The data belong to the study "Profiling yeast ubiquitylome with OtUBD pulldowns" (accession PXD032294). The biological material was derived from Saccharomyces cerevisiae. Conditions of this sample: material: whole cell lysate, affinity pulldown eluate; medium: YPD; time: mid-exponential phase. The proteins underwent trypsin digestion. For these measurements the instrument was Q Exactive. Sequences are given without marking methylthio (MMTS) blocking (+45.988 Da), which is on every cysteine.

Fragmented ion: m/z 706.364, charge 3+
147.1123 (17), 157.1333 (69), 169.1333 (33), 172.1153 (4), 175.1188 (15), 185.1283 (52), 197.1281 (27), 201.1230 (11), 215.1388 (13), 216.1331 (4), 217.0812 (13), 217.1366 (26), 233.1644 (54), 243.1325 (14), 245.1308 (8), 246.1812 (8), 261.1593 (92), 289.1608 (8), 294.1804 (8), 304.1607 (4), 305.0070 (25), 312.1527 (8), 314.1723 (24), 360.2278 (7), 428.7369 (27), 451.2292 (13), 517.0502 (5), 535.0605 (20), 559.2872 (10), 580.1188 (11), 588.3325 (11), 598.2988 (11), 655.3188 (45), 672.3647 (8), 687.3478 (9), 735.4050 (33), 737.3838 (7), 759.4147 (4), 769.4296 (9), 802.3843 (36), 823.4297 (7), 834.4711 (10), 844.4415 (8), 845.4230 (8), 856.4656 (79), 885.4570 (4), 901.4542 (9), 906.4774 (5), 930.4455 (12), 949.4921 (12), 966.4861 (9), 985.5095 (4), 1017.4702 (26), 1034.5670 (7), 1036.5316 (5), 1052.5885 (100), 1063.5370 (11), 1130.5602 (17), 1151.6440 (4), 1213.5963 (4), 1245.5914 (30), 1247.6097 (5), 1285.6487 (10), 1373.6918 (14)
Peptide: ADSKDALLSMIQHGAADVFK - 90%
Modifications: none | Molecular formula: C92H149N25O30S | Monoisotopic mass: 2116.0623 Da | Share of listed intensity explained: 8% | Bonds covered: 5 of 19 | Neutral mass: 2116.070 Da | Order not fixed by the main ion series: A1-S9, M10-Q12, H13-D17
Peak annotations:
147.1123 17 y1
157.1333 69 ?
169.1333 33 ?
172.1153 4 ?
175.1188 15 ?
185.1283 52 ?
197.1281 27 y3^2
201.1230 11 ?
215.1388 13 ?
216.1331 4 ?
217.0812 13 ?
217.1366 26 ?
233.1644 54 ?
243.1325 14 ?
245.1308 8 ?
246.1812 8 ?
261.1593 92 ?
289.1608 8 ?
294.1804 8 y2
304.1607 4 ?
305.0070 25 ?
312.1527 8 ?
314.1723 24 ?
360.2278 7 ?
428.7369 27 ?
451.2292 13 b9^2
517.0502 5 ?
535.0605 20 ?
559.2872 10 ?
580.1188 11 ?
588.3325 11 ?
598.2988 11 ?
655.3188 45 ?
672.3647 8 ?
687.3478 9 ?
735.4050 33 ?
737.3838 7 ?
759.4147 4 ?
769.4296 9 ?
802.3843 36 ?
823.4297 7 ?
834.4711 10 ?
844.4415 8 y8
845.4230 8 ?
856.4656 79 ?
885.4570 4 ?
901.4542 9 b9
906.4774 5 ?
930.4455 12 ?
949.4921 12 ?
966.4861 9 ?
985.5095 4 ?
1017.4702 26 ?
1034.5670 7 ?
1036.5316 5 ?
1052.5885 100 ?
1063.5370 11 ?
1130.5602 17 ?
1151.6440 4 ?
1213.5963 4 ?
1245.5914 30 ?
1247.6097 5 ?
1285.6487 10 y12-18
1373.6918 14 ?